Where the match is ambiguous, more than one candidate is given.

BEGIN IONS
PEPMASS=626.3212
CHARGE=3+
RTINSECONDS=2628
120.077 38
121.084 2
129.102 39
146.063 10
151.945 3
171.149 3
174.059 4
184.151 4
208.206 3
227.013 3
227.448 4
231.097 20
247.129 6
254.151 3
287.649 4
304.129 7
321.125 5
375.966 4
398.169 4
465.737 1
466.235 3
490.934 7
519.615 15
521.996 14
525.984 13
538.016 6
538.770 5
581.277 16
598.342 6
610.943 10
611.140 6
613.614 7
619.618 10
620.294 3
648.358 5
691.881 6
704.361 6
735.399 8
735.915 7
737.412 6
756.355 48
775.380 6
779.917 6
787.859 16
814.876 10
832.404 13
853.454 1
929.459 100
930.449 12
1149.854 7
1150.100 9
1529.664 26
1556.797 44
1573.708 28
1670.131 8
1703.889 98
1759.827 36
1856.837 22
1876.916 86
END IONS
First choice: [Acetyl]-MFSSSAKIVKPNGEKPD (0.90)
Matched intensity: 29%; Bonds covered: 7 of 16; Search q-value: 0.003; Observed mass: 1875.942 Da; Order not fixed by the main ion series: A6-K10, P11-K15, P16-D17
Peaks accounted for: 231.097 y2; 756.355 y7; 648.358 y12 2+; 691.881 y13 2+; 735.399 y14 2+; 1556.797 y15; 519.615 y15 3+; 1703.889 y16; 174.059 b1; 321.125 b2; 146.063 a1

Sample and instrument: organism=Homo sapiens. Enzyme field: none; sample not digested.